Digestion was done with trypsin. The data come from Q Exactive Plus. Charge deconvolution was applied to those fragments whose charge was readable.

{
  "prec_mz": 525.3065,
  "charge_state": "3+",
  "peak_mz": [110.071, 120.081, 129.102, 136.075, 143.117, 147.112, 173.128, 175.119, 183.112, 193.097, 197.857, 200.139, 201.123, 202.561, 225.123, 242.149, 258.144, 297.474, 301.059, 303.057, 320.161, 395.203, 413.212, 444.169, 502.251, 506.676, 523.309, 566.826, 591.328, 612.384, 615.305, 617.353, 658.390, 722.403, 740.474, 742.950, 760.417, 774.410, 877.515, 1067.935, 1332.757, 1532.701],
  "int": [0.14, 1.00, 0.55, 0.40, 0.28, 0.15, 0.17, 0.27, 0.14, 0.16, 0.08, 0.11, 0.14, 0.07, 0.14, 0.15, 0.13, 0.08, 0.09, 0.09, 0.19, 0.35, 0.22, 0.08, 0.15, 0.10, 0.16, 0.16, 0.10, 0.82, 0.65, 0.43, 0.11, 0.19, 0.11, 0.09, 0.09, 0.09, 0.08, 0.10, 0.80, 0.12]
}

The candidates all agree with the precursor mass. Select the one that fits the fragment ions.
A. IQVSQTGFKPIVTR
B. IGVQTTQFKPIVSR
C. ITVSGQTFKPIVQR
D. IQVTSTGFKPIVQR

The answer is D. Matched fragment ions of the b and y series: 4 for A, 1 for B, 3 for C and 8 for D.

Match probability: 99%
Fragment assignments:
120.08,immonium F
173.13,internal VT-CO
175.12,y1+
183.11,internal VT-H2O
201.12,internal VT
225.12,b2-NH3+
242.15,b2+
523.31,y9++
566.83,y10++
612.38,y5+
617.35,y11++
722.40,y13-NH3++
740.47,y6+
1332.76,y12+